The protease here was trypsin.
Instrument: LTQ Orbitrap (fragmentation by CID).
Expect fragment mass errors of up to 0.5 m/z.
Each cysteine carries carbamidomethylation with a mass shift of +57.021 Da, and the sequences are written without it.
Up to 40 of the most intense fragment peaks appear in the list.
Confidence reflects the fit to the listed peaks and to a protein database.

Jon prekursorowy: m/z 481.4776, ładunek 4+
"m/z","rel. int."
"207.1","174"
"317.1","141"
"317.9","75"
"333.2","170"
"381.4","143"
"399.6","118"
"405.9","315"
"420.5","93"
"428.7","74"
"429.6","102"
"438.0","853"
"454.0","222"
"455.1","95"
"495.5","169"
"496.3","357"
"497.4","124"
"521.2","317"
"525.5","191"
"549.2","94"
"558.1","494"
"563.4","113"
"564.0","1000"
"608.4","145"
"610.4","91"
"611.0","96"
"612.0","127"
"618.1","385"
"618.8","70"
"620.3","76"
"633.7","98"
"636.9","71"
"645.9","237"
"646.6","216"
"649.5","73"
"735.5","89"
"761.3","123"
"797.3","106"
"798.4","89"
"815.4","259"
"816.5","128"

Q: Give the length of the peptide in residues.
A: Number of residues: 16.

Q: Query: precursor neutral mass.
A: (m/z − 1.00728) × 4 = 1921.881 Da.

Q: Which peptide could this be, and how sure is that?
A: AYQDRYHDLGAHYSAR (0.99)

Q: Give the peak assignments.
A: y3 333.2; y4 496.3; y7 761.3; y7^2 381.4; y8^2 438.0; y9^2 495.5; y10^2 564.0; y13^3 521.2; y15^3 618.1; b6 797.3; b8^2 525.5; b10^2 610.4; y8-H2O^2 428.7; a2 207.1; y4 13C 497.4

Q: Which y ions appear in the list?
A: y3, y4, y7, y8, y9, y10, y13 and y15.